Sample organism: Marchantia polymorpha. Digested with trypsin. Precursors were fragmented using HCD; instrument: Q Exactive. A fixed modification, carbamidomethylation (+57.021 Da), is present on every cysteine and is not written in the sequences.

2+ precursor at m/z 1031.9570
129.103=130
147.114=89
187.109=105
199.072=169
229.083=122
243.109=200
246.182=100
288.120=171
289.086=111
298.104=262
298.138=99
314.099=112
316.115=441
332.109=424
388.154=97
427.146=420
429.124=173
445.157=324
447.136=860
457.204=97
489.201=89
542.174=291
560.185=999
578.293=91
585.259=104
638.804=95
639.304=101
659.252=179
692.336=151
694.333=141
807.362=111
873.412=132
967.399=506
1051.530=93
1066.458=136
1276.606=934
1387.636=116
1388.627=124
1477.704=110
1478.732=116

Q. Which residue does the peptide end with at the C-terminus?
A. Lysine (K)

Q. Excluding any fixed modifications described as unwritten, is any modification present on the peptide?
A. Yes, it bears acetylation on the N-terminus.

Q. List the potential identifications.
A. [+42.0106]-ADSEDVQPLVCDNGSGMVK
Conf.: near certain, 99%
Close rivals: none

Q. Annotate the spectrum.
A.
y1-H2O	129.103
y1	147.114
b2	229.083
y2	246.182
a3	288.120
b3-H2O	298.104
internal-DSE-H2O	314.099
b3	316.115
internal-DSE	332.109
b4-H2O	427.146
b4	445.157
internal-DSED	447.136
b5-H2O	542.174
b5	560.185
y6	578.293
y12++	638.804
y12++ iso1	639.304
b6	659.252
y7	692.336
y13-NH3++	694.333
y8	807.362
y9	967.399
y10	1066.458
y12	1276.606
y13-NH3	1387.636